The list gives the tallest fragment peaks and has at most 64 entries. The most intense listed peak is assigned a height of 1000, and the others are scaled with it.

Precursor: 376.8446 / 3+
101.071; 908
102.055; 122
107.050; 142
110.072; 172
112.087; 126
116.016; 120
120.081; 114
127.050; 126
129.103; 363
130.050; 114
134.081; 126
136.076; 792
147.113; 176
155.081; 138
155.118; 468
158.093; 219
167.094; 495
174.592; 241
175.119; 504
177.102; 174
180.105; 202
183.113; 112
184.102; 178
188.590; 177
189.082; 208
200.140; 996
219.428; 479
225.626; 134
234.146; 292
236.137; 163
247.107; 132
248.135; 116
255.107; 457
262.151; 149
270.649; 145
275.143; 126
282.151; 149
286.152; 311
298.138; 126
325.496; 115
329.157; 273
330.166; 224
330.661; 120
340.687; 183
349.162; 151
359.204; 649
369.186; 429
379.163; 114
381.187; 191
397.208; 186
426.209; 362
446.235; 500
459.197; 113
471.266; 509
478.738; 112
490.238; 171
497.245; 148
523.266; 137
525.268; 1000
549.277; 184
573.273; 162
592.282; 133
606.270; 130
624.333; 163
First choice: (+57.02)-DRPPC(+57.02)SPSR (confidence 0.55); or D(+57.02)RPPC(+57.02)SPSR (confidence 0.35)
Source protein: Polypyrimidine tract-binding protein 3 (PTBP3, O95758) | Residues: 51-59 | Protein's organism: Homo sapiens | Neutral mass: 1127.512 Da
Interpreted peaks, assuming the first: Imm-R-NH3 112.087, y1-NH3 158.093, y1 175.119, y3++ 180.105, y2 262.151, b2 329.157, y3 359.204, b3 426.209, y4 446.235, y8++ 478.738, b4 523.266, y5 606.270

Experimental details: The sample under study is from Homo sapiens. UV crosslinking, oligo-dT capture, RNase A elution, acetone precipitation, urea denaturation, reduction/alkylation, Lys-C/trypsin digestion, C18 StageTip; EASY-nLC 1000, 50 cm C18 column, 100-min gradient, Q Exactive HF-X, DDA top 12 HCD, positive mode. Conditions of this sample: material: CD4+ T helper cells (TH0 culture); treatment: UV crosslinking; extract: oligo-dT RNA interactome capture eluate, RNase treated. Proteins were subjected to digestion with trypsin. The method of fragmentation was HCD.